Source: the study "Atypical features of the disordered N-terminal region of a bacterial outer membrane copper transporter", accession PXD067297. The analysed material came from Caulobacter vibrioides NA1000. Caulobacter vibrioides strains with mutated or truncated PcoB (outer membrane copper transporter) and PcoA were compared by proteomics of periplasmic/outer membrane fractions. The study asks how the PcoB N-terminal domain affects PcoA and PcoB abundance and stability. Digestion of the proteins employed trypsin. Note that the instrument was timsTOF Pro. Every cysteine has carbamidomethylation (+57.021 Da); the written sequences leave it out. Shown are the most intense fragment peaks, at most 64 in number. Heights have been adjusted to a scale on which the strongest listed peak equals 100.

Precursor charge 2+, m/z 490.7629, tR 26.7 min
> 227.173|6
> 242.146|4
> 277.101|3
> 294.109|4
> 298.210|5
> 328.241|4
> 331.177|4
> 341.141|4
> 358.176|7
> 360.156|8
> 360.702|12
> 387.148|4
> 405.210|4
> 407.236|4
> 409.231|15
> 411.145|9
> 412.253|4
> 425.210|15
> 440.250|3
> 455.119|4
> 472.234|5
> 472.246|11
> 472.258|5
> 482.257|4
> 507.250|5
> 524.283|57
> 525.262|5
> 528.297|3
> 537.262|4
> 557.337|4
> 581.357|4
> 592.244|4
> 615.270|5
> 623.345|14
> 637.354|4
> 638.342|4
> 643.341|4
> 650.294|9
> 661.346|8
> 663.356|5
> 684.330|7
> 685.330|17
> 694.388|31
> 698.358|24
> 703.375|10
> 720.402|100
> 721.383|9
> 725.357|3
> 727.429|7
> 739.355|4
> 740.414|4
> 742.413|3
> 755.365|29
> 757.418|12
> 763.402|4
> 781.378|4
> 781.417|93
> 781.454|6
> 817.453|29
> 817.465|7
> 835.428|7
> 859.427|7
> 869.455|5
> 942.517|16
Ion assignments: 623.35 = y5, 720.40 = y6 +P, 360.70 = y6++, 817.45 = y7 +P, 409.23 = y7++, 358.18 = b3 +YPP, 703.38 = y6-NH3, 643.34 = int PPYLTA
Candidate peptides:
1. YPPYLTAR	leaning
Observed mass: 979.511 Da